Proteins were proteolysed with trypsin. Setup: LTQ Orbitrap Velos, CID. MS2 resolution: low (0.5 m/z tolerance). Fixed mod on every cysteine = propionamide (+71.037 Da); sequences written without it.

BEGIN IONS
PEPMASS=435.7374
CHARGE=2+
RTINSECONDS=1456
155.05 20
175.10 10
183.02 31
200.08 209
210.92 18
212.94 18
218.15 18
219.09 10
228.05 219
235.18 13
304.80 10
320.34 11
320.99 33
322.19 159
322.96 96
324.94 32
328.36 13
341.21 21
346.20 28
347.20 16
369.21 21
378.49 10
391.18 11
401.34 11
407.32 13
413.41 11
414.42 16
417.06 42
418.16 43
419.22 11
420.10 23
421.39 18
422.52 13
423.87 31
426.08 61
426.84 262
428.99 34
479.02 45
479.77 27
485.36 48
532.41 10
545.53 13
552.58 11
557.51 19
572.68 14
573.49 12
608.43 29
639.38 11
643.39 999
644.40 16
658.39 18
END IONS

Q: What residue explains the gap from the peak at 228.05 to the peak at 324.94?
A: The spacing comes out at 96.89. That corresponds to proline (P), residue mass 97.05.

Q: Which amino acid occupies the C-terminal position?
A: Arginine, i.e. R.

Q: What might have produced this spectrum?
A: NIPEEIR (0.90)

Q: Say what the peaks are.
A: a2 = 200.08 | b2 = 228.05 | y5^2 = 322.19 | b3 = 324.94 | y3 = 417.06 | a4 = 426.08 | p-18^2 = 426.84 | y5 = 643.39 | y5 13C = 644.40

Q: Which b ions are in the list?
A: b2 and b3.